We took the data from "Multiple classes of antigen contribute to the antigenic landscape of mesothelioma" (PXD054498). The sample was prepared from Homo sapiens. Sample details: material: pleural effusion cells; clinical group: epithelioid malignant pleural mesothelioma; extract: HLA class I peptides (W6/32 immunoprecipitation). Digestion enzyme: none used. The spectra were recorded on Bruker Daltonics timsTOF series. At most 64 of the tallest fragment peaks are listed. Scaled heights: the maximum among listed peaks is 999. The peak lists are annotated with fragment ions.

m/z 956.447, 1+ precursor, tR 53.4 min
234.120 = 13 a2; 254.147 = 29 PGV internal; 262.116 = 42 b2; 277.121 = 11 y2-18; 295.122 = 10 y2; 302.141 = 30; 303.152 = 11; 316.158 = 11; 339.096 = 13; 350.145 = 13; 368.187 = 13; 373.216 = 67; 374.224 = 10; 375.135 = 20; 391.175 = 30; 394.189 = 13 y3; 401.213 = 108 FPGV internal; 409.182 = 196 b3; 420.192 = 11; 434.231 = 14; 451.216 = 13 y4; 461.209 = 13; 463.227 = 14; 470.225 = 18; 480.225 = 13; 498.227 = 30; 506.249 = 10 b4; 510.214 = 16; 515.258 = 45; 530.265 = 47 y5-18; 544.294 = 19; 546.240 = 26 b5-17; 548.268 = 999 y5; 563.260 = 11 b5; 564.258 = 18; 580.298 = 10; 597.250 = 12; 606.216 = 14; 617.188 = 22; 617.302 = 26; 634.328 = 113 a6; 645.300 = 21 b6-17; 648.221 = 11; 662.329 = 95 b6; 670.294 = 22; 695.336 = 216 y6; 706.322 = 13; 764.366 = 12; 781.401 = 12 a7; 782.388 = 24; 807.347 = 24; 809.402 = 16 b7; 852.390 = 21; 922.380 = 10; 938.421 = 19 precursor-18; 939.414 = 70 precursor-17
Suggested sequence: NFFPGVFE [high]
PTMs: none
Molecular formula: C48H61N9O12
Explained intensity: 76%
Bond coverage: 6 of 7
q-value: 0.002
Taxon: Homo sapiens
Precursor neutral mass: 955.440 Da
Order not fixed by the main ion series: N1-F2